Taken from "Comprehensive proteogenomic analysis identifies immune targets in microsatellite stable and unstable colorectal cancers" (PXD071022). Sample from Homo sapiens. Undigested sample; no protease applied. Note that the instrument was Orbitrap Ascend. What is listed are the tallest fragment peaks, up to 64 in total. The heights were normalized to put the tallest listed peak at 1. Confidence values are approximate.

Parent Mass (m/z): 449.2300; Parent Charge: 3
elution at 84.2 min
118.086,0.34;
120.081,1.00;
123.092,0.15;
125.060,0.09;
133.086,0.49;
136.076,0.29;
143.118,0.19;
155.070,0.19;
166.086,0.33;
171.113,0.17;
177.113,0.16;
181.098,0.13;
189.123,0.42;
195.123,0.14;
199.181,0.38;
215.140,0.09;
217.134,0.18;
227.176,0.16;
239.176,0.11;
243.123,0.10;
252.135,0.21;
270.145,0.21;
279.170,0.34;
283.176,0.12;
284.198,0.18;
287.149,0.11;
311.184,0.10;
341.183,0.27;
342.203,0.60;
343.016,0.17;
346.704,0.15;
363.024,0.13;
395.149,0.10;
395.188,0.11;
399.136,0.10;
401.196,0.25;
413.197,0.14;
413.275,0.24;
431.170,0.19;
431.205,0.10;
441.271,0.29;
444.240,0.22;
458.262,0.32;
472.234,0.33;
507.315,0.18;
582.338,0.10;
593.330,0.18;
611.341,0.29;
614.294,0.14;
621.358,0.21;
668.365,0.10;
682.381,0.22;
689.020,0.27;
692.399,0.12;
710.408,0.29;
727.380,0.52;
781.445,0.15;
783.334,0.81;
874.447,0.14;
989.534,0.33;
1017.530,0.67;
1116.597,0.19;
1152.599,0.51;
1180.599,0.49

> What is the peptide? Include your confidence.
- RPM[Oxidation]AFLREYF - 0.99

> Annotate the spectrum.
120.08 [imm. F], 136.08 [imm. Y], 166.09 [y1], 401.20 [b3], 444.24 [a4], 472.23 [b4], 614.29 [y4], 727.38 [y5], 874.45 [y6], 989.53 [a8], 1017.53 [b8], 1116.60 [b9-CH4SO], 1152.60 [a9], 1180.60 [b9]
Probable second peptide in the scan: LLDVPTAAV, 2+, precursor 449.77. Ions: 118.09 [y1], 189.12 [y2], 227.18 [b2], 342.20 [b3], 441.27 [b4], 458.26 [y5], 710.41 [b7], 781.45 [b8]